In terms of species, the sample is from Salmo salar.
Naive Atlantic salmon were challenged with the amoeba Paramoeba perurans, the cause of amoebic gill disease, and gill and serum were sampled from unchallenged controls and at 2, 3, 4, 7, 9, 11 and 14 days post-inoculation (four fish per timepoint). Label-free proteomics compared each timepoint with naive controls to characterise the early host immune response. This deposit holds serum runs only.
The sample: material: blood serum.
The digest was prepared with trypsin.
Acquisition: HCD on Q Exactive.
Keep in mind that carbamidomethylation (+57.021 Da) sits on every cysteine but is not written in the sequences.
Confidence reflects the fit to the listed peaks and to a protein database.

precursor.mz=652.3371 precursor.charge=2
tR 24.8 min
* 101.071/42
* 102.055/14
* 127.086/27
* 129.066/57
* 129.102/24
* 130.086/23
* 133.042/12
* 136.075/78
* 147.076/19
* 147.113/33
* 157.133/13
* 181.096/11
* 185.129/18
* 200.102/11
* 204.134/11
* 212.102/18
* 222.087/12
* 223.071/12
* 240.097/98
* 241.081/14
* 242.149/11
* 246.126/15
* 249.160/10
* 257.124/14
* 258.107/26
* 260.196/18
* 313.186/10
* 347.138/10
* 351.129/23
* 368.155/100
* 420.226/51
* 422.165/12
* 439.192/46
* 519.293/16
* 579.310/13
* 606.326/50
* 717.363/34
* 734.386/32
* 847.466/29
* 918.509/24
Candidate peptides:
* EQQALQSVCLK	secure, 99%
Modified residues: only the fixed ones
Molecular formula: C54H94N16O19S
Calculated monoisotopic mass: 1302.6602 Da
Intensity explained: 71%
Neutral mass: 1302.660 Da
Fragment annotation: 101.071 imm Q | 102.055 a1 | 129.102 y1-H2O | 130.086 y1-NH3 | 133.042 imm C(cam) | 147.113 y1 | 157.133 internal AL-CO | 185.129 internal AL | 200.102 internal QA | 240.097 b2-H2O | 241.081 b2-NH3 | 242.149 internal LQ | 257.124 internal QQ | 258.107 b2 | 260.196 y2 | 313.186 internal QAL | 347.138 internal SVC | 368.155 b3-H2O | 420.226 y3 | 439.192 b4-H2O | 519.293 y4 | 606.326 y5 | 717.363 y6-NH3 | 734.386 y6 | 847.466 y7 | 918.509 y8